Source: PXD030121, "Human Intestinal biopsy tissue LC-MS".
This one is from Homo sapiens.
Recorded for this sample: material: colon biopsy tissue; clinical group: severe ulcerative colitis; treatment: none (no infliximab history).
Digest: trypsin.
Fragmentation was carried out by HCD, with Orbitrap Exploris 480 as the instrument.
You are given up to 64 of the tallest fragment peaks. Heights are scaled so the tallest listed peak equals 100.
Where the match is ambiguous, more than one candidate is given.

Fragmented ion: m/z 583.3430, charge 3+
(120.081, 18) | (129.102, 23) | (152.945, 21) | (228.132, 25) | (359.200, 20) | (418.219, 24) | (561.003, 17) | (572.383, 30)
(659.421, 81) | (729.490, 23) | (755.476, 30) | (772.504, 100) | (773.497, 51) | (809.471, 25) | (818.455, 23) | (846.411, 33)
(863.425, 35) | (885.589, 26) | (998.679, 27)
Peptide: LNEQHQLILSK(+43.01)LLR 0.40
Observed mass: 1747.007 Da
Peak identities: y4 = 572.383, y5 = 659.421, y6 = 772.504, y7 = 885.589, y8 = 998.679, b2 = 228.132, b7 = 863.425, y6-NH3 = 755.476, y13-NH3^2+ = 809.471, b7-NH3 = 846.411